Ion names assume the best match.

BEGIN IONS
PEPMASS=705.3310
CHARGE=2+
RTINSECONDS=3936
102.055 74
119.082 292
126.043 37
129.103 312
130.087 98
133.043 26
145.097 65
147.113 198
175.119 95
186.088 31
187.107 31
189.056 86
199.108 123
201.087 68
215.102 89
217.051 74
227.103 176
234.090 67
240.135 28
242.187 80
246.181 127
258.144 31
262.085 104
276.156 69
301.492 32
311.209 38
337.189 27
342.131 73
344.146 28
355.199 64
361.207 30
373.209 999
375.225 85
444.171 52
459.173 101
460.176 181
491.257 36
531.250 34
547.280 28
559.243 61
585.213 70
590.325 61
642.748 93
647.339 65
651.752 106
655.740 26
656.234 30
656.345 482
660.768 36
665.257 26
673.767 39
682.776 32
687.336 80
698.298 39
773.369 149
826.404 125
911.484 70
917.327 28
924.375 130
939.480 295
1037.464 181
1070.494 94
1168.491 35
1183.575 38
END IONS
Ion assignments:
147.11  y1 +K
276.16  y2 +E
373.21  y3 +P
1168.49  y10
242.19  b2 +KL
924.38  b8
1037.46  b9 +I
129.10  y1-H2O
130.09  y1-NH3
258.14  y2-H2O
355.20  y3-H2O
1070.49  y10-H3PO4
1183.58  y11-H3PO4
311.21  b3-H3PO4
826.40  b8-H3PO4
939.48  b9-H3PO4
559.24  b10-NH3^2
656.35  precursor-H3PO4^2
199.11  internal-PE-CO
201.09  internal-EA
227.10  internal-PE
102.06  imm(E)
What it could be: {"KLS(ph)DEEAAIPEK": 0.85, "something else": 0.15}
Modified residues: phosphorylation on S3
Monoisotopic mass: 1408.6487 Da
Intensity explained: 57%
Backbone bonds with an ion: 5 of 11
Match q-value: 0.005
Order not shown by the fragments: K1-L2, S3-A8

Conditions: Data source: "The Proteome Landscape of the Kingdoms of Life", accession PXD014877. Sample conditions: organism: Gallus gallus; fraction: high-pH fraction 7. The digestion used trypsin. Mass spectrometer Q Exactive, fragmentation HCD.